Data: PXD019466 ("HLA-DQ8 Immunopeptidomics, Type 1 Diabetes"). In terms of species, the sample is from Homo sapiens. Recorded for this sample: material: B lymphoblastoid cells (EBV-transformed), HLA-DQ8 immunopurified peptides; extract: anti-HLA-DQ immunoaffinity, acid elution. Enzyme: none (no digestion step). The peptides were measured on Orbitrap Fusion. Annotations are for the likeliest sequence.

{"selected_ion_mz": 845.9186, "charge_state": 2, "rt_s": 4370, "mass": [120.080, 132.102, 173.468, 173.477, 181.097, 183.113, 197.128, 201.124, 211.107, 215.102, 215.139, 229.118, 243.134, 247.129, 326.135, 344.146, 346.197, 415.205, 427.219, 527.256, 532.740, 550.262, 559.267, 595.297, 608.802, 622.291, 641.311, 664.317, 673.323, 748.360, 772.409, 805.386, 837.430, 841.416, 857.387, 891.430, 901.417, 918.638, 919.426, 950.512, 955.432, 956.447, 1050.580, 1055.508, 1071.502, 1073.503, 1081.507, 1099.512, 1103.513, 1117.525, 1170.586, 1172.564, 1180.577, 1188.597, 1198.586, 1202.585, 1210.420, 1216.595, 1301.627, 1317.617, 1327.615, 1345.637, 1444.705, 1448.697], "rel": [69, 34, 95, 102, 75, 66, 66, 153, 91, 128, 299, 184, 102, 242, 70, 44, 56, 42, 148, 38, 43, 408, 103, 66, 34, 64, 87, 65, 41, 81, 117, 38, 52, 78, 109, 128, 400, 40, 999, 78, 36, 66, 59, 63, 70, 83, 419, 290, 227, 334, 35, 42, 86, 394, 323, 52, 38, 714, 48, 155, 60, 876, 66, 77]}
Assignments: imm F (120.080), y1 (132.102), int. TV-H2O (183.113), int. TV (201.124), int. VD (215.102), a2 (215.139), y2-H2O (229.118), b2 (243.134), y2 (247.129), int. EVD-H2O (326.135), int. EVD (344.146), y3 (346.197), int. SRGN (415.205), int. PTVE (427.219), b10-H2O^2+ (550.262), b10^2+ (559.267), b11^2+ (608.802), int. PTVEVD (641.311), b12-H2O^2+ (664.317), b12^2+ (673.323), b6 (748.360), y7 (772.409), b7 (805.386), a8 (891.430), b8-H2O (901.417), b8 (919.426), b10-H2O (1099.512), b10 (1117.525), a11 (1188.597), b11-H2O (1198.586), b11 (1216.595), y12 (1301.627), b12-H2O (1327.615), b12 (1345.637), b13 (1444.705), y13 (1448.697)
Rank 1: EIFDSRGNPTVEVDL
Confidence: very high
Modifications: none; Elemental formula: C73H115N19O27; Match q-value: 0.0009; Taxon: Homo sapiens; Neutral mass: 1689.823 Da; Residues the ladder does not order: E1-I2, D4-R6, P9-T10